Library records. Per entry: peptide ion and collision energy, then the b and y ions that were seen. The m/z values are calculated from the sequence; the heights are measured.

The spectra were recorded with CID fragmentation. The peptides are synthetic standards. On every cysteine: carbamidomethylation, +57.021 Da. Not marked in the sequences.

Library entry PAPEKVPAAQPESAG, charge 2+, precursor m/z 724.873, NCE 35
640.8277:100.0% <y13++>;
989.5414:37.0% <b10>;
827.3893:33.0% <y9>;
460.2038:28.0% <y5>;
622.3559:19.0% <b6>;
687.3566:9.0% <b14++>;
861.4828:9.0% <b9>;
588.2624:7.0% <y6>;
608.3220:6.0% <b12++>;
651.8381:6.0% <b13++>;
1280.6481:6.0% <y13>;
926.4578:4.0% <y10>;
523.2875:3.0% <b5>;
676.3463:3.0% <y14++>;
659.2995:2.0% <y7>;
790.4457:2.0% <b8>;
1054.5527:2.0% <y11>;
395.1925:1.0% <b4>

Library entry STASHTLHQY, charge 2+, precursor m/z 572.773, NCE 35
482.2358:100.0% <b9++>;
835.4057:36.0% <b8>;
478.7329:31.0% <y8++>;
293.1350:20.0% <b6++>;
447.1987:18.0% <y3>;
661.3304:18.0% <y5>;
310.1397:13.0% <y2>;
698.3468:11.0% <b7>;
484.2150:10.0% <b5>;
443.2143:9.0% <y7++>;
798.3893:9.0% <y6>;
885.4213:9.0% <y7>;
418.2065:8.0% <b8++>;
560.2827:8.0% <y4>;
956.4584:8.0% <y8>;
399.6983:5.0% <y6++>;
529.2567:5.0% <y9++>;
585.2627:4.0% <b6>;
182.0812:2.0% <y1>;
189.0870:2.0% <b2>;
347.1561:2.0% <b4>;
260.1241:1.0% <b3>

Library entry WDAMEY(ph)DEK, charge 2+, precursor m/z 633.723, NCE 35
965.3322:100.0% <y7>;
894.2951:59.0% <y6>;
991.2903:53.0% <b7>;
373.1506:50.0% <b3>;
763.2546:50.0% <y5>;
302.1135:45.0% <b2>;
276.1554:32.0% <y2>;
1120.3329:29.0% <b8>;
504.1911:20.0% <b4>;
1080.3591:17.0% <y8>;
391.1823:14.0% <y3>;
483.1697:11.0% <y7++>;
540.6832:5.0% <y8++>;
876.2634:5.0% <b6>;
447.6512:3.0% <y6++>;
634.2120:2.0% <y4>;
382.1309:1.0% <y5++>

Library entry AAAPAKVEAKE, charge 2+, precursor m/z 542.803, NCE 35
436.2478:100.0% <y8++>;
471.7664:61.0% <y9++>;
871.4883:37.0% <y8>;
738.4145:28.0% <b8>;
347.1925:18.0% <y3>;
469.2769:13.0% <b10++>;
809.4516:12.0% <b9>;
507.2849:9.0% <y10++>;
937.5466:9.0% <b10>;
214.1186:7.0% <b3>;
510.3035:7.0% <b6>;
476.2351:6.0% <y4>;
575.3035:5.0% <y5>;
276.1554:4.0% <y2>;
703.3985:4.0% <y6>;
942.5255:4.0% <y9>;
387.7214:3.0% <y7++>;
609.3719:3.0% <b7>;
774.4356:3.0% <y7>;
311.1714:2.0% <b4>;
382.2085:2.0% <b5>

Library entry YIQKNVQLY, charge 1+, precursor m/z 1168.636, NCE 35
987.5622:100.0% <b8>;
746.4196:49.0% <b6>;
874.4781:34.0% <b7>;
764.4301:16.0% <y6>;
647.3511:15.0% <b5>;
892.4887:11.0% <y7>;
405.2133:8.0% <b3>;
533.3082:5.0% <b4>;
1005.5728:4.0% <y8>

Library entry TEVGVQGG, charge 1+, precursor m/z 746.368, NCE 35
516.2776:100.0% <y6>;
614.3144:95.0% <b6>;
486.2558:74.0% <b5>;
417.2092:35.0% <y5>;
671.3359:31.0% <b7>;
261.1194:20.0% <y3>;
387.1874:10.0% <b4>;
360.1878:8.0% <y4>;
330.1660:7.0% <b3>;
231.0975:2.0% <b2>

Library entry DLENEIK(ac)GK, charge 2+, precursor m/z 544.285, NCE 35
730.4094:100.0% <y6>;
859.4520:100.0% <y7>;
884.4360:74.0% <b7>;
487.3239:65.0% <y4>;
374.2398:63.0% <y3>;
204.1343:46.0% <y2>;
229.1183:45.0% <b2>;
430.2296:40.0% <y7++>;
601.2464:40.0% <b5>;
714.3304:29.0% <b6>;
616.3665:26.0% <y5>;
358.1609:23.0% <b3>;
472.2038:12.0% <b4>;
486.7717:7.0% <y8++>;
941.4575:7.0% <b8>;
244.1656:4.0% <y4++>

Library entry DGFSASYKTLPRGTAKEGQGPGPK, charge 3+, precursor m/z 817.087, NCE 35
986.5342:100.0% <y19++>;
1065.5687:79.0% <y21++>;
1022.0527:56.0% <y20++>;
861.4865:55.0% <y17++>;
943.0181:54.0% <y18++>;
797.4390:46.0% <y16++>;
690.8489:36.0% <b13++>;
746.9152:27.0% <y15++>;
640.3413:12.0% <y7>;
769.3839:9.0% <y8>;
933.9709:8.0% <b18++>;
968.5160:7.0% <y10>;
1026.5109:7.0% <b20++>;
905.4601:6.0% <b17++>;
998.0002:6.0% <b19++>;
1103.5480:6.0% <b22++>;
1126.5851:6.0% <y12>;
398.2398:5.0% <y4>;
455.2613:5.0% <y5>;
641.8467:5.0% <y13++>;
897.4789:5.0% <y9>;
957.4312:5.0% <b9>;
1070.5153:4.0% <b10>;
1139.1029:4.0% <y22++>;
320.1241:3.0% <b3>;
662.3383:3.0% <b12++>;
292.1635:2.0% <y6++>;
407.1561:2.0% <b4>;
565.2253:2.0% <b6>;
728.2886:2.0% <b7>;
741.3728:2.0% <b14++>;
776.8914:2.0% <b15++>;
840.9388:2.0% <b16++>;
856.3835:2.0% <b8>;
1075.0372:2.0% <b21++>;
1379.7390:2.0% <y14>;
478.1932:1.0% <b5>;
563.7962:1.0% <y12++>;
1069.5636:1.0% <y11>;
1380.6907:1.0% <b13>

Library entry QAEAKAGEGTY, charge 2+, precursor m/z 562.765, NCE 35
597.2515:100.0% <y6>;
725.3464:80.0% <y7>;
182.0812:60.0% <y1>;
526.2144:60.0% <y5>;
796.3835:60.0% <y8>;
925.4261:60.0% <y9>;
463.2167:40.0% <y9++>;
472.2276:40.0% <b10++>;
340.1503:20.0% <y3>

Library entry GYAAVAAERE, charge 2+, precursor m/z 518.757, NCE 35
575.2784:100.0% <y5>;
462.2347:64.0% <b5>;
445.2299:63.0% <b9++>;
889.4526:53.0% <b9>;
504.2412:40.0% <y4>;
674.3468:36.0% <y6>;
533.2719:30.0% <b6>;
433.2041:26.0% <y3>;
363.1663:25.0% <b4>;
604.3090:22.0% <b7>;
745.3839:18.0% <y7>;
292.1292:14.0% <b3>;
304.1616:13.0% <y2>;
733.3515:12.0% <b8>;
816.4210:12.0% <y8>;
221.0921:8.0% <b2>;
408.7141:5.0% <y8++>;
148.0604:3.0% <y1>;
490.2458:3.0% <y9++>

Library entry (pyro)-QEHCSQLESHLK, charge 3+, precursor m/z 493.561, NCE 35
613.3304:100.0% <y5>;
484.2878:87.0% <y4>;
753.2621:67.0% <b6>;
726.4145:51.0% <y6>;
610.2435:26.0% <b10++>;
378.1408:18.0% <b3>;
551.2715:18.0% <y9++>;
666.7855:18.0% <b11++>;
625.2035:17.0% <b5>;
363.7109:16.0% <y6++>;
538.1714:15.0% <b4>;
377.1347:14.0% <b6++>;
866.3461:13.0% <b7>;
433.6767:12.0% <b7++>;
471.2562:12.0% <y8++>;
313.1054:10.0% <b5++>;
260.1969:9.0% <y2>;
397.2558:7.0% <y3>;
147.1128:6.0% <y1>;
242.6475:6.0% <y4++>;
619.8010:6.0% <y10++>;
307.1689:4.0% <y5++>;
995.3887:3.0% <b8>;
199.1315:2.0% <y3++>;
241.0819:2.0% <b2>;
427.7402:1.0% <y7++>;
498.1980:1.0% <b8++>;
854.4730:1.0% <y7>;
1082.4208:1.0% <b9>

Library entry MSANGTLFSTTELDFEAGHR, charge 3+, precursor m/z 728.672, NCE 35
983.4687:100.0% <y18++>;
890.9286:79.0% <y16++>;
947.9501:79.0% <y17++>;
1026.9847:77.0% <y19++>;
755.3521:66.0% <y13++>;
811.8941:57.0% <y14++>;
862.4179:37.0% <y15++>;
681.8179:15.0% <y12++>;
831.3744:7.0% <y7>;
440.2365:6.0% <y4>;
1010.4612:6.0% <b10>;
638.3018:5.0% <y11++>;
944.4584:5.0% <y8>;
404.1598:4.0% <b4>;
569.2791:4.0% <y5>;
675.3130:4.0% <b7>;
1005.4491:4.0% <b19++>;
219.0798:3.0% <b2>;
369.1993:3.0% <y3>;
290.1169:2.0% <b3>;
358.6774:2.0% <y6++>;
461.1813:2.0% <b5>;
587.7780:2.0% <y10++>;
822.3815:2.0% <b8>;
1073.5011:2.0% <y9>;
1174.5487:2.0% <y10>;
1362.6284:2.0% <y12>;
312.1779:1.0% <y2>;
537.2542:1.0% <y9++>;
562.2289:1.0% <b6>

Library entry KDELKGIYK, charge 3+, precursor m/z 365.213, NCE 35
480.2816:100.0% <y4>;
483.2687:73.0% <y8++>;
474.2635:36.0% <b8++>;
361.2340:27.0% <y6++>;
310.1761:26.0% <y2>;
373.1718:20.0% <b3>;
147.1128:19.0% <y1>;
240.6445:19.0% <y4++>;
486.2558:16.0% <b4>;
244.1292:13.0% <b2>;
304.6920:12.0% <y5++>;
425.7553:12.0% <y7++>;
336.1898:10.0% <b6++>;
307.6790:8.0% <b5++>;
392.7318:7.0% <b7++>;
423.2602:7.0% <y3>;
608.3766:7.0% <y5>;
614.3508:6.0% <b5>;
212.1337:5.0% <y3++>;
243.6316:5.0% <b4++>;
187.0895:4.0% <b3++>;
721.4607:1.0% <y6>

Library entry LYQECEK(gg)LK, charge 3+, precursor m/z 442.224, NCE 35
606.2899:100.0% <y8++>;
524.7582:69.0% <y7++>;
502.3347:38.0% <y3>;
277.1547:25.0% <b2>;
396.2076:24.0% <y5++>;
260.1969:22.0% <y2>;
405.2133:21.0% <b3>;
533.2371:17.0% <b7++>;
534.2559:16.0% <b4>;
631.3774:16.0% <y4>;
147.1128:9.0% <y1>;
589.7792:8.0% <b8++>;
460.7289:7.0% <y6++>;
694.2865:6.0% <b5>;
251.6710:4.0% <y3++>;
791.4080:4.0% <y5>;
316.1923:2.0% <y4++>;
823.3291:2.0% <b6>;
920.4506:2.0% <y6>